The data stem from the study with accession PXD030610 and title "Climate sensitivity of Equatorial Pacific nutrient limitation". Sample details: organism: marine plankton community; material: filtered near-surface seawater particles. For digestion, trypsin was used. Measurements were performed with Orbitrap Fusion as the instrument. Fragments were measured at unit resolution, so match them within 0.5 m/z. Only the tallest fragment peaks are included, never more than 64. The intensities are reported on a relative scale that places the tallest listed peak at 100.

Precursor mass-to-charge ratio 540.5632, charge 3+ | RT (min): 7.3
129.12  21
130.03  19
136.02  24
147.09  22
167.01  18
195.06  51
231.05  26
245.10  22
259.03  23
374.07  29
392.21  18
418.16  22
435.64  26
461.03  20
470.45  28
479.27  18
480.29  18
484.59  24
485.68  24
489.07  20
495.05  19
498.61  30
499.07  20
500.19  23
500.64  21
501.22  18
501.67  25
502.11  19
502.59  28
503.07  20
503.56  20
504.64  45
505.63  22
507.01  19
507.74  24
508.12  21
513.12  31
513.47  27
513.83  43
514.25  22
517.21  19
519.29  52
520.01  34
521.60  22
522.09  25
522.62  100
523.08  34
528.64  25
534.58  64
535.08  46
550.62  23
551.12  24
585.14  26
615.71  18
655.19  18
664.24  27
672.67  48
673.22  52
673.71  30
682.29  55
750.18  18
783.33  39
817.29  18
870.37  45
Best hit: QM[Oxidation]DETESTYDKEK
Assignment confidence: 99%
Modifications: oxidation on M2
Molecular formula: C65H102N16O30S
Intensity explained: 33%
Bond coverage: 8 of 12
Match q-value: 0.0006
Measured neutral mass: 1618.668 Da
Stretches of unproven order: Q1-D3, D10-E12
Fragment assignments: imm. Y (136.02), y1+ (147.09), b2-NH3+ or y2-NH3+ (259.03), b3-NH3+ (374.07), y6++ (392.21), y7++ (435.64), y8++ (500.19), b4-H2O+ or y4-NH3+ (502.11), b4-NH3+ (503.07), y4+ (519.29), b4+ (520.01), prec-H2O+++ (534.58), y9++ (550.62), y10++ (615.71), y11++ or b11++ (672.67), y5+ (682.29), b6+ (750.18), y6+ (783.33), y7+ (870.37)